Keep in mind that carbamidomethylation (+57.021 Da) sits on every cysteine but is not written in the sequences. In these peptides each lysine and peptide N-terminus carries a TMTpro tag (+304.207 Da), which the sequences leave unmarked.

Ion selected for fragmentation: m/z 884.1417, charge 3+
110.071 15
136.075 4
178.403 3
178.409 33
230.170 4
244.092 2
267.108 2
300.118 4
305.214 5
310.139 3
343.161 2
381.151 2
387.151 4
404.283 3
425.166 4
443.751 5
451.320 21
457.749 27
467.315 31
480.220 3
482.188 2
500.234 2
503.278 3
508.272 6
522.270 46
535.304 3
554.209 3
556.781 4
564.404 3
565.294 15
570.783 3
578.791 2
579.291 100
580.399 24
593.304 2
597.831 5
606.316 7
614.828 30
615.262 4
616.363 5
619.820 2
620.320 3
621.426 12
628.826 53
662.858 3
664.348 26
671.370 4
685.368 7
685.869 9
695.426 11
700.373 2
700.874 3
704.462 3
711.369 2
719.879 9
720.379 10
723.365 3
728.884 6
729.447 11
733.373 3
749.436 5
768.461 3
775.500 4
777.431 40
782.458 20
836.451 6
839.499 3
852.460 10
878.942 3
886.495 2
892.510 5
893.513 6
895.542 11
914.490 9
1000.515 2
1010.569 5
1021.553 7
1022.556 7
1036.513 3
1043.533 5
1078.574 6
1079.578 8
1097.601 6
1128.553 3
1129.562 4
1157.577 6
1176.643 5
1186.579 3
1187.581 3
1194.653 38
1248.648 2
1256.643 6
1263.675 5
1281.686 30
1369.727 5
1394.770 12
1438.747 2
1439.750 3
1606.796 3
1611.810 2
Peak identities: none
What it could be: no confident match
Observed mass: 2649.403 Da

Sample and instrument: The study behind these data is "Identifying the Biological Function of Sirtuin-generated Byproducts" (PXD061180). The sample under study is from Homo sapiens. Experimental condition: strain: HCT116; material: cell lysate; extract: soluble fraction after 48-58 °C heat gradient; multiplexed treatments: water control, O-acetyl-ADP-ribose, ADP-ribose, nicotinamide, NAD, AMP (1 mM each). Digested with trypsin. Instrument: Orbitrap Fusion Lumos (fragmentation by HCD).